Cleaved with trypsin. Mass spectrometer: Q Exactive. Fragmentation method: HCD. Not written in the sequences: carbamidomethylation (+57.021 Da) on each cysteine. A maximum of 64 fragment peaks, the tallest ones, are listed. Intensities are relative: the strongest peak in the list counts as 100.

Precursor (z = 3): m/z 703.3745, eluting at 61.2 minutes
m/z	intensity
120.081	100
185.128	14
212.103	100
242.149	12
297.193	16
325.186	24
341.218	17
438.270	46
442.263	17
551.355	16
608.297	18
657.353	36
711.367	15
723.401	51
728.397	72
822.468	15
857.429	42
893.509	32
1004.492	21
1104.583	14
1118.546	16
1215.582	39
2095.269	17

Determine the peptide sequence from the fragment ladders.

Charge 3+ and m/z 703.3745 put the neutral mass of the precursor at 2107.102 Da.

y series (read from the C-terminus; start 19.018, water plus a proton):
y1 185.128: +166.110 = R(+10.01)
y2 242.149: +57.021 = G
y3 341.218: +99.069 = V
y4 442.263: +101.045 = T
y6 657.353: +215.090 = maybe N + T, or Q + S; order not shown
y7 728.397: +71.044 = A
y8 857.429: +129.032 = E
y9 1004.492: +147.063 = F
y10 1118.546: +114.054 = N
y11 1215.582: +97.036 = P
Intact peptide (MH+) less the final y ion: 892.53 = a gap, not read here

With a proton (1.007) as the starting point, the b ladder from the N-terminus reads:
b(n) 212.103: +211.096 = maybe N + P; order not shown
b(n) 325.186: +113.083 = L/I
b(n) 438.270: +113.084 = L/I
b(n) 551.355: +113.085 = L/I
b(n) 723.401: +172.046 = maybe D + G; order not shown
b(n) 822.468: +99.067 = V
b(n) 893.509: +71.041 = A

Combined: {211.096}LLL{172.046}VAPNFEA{215.090}TVGR(+10). These steps give only the mass of each gap. Read L as L or I.

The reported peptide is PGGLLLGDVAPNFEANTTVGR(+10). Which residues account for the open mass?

PGG accounts for the 211.096 gap (calc. 211.096).
GD accounts for the 172.046 gap (calc. 172.048).
NT accounts for the 215.090 gap (calc. 215.091).
Its calculated mass is 2107.094 Da, and the precursor gives 2107.102.

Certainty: very strong, 99%
Peak labels: F immonium at 120.081, y1 at 185.128, b3 at 212.103, y2 at 242.149, a4 at 297.193, b4 at 325.186, y3 at 341.218, b5 at 438.270, y4 at 442.263, b6 at 551.355, y11++ at 608.297, y6 at 657.353, y7-NH3 at 711.367, b8 at 723.401, y7 at 728.397, b9 at 822.468, y8 at 857.429, b10 at 893.509, y9 at 1004.492, b12 at 1104.583, y10 at 1118.546, y11 at 1215.582